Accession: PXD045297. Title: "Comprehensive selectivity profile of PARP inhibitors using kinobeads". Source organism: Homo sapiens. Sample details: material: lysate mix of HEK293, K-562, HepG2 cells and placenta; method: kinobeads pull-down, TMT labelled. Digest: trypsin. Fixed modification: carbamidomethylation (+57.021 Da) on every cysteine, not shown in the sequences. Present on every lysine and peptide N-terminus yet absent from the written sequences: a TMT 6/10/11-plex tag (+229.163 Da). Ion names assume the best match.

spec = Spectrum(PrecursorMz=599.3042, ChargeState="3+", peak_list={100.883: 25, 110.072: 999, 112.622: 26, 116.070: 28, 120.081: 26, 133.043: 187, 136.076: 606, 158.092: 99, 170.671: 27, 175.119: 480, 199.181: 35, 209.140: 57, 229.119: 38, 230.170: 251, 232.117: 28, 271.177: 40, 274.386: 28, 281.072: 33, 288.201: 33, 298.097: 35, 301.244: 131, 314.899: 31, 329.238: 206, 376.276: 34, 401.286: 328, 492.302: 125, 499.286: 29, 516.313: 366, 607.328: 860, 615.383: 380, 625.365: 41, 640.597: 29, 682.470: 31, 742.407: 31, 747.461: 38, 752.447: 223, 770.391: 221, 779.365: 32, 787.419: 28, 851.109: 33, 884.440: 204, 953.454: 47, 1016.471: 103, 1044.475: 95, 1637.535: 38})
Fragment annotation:
110.072 → immonium H
133.043 → immonium C(cam)
136.076 → immonium Y
158.092 → y1-NH3
175.119 → y1
229.119 → DL internal
230.170 → cleaved tag
271.177 → y2-NH3
288.201 → y2
298.097 → CH internal
301.244 → a1
329.238 → b1
401.286 → y3
492.302 → b2
499.286 → y4-NH3
516.313 → y4
607.328 → b3
615.383 → y5
752.447 → y6
770.391 → b4
884.440 → b5
1016.471 → a6
1044.475 → b6
Potential peptides:
1. VYDYNCHVDLIR | secure
Mods: only the fixed ones | Monoisotopic mass: 1794.8926 Da | Mass error: -1.0 ppm | Cleavages seen: 11 of 11 | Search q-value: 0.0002 | Species: Homo sapiens | Neutral mass: 1794.891 Da | Cleavage: one end was not made by the enzyme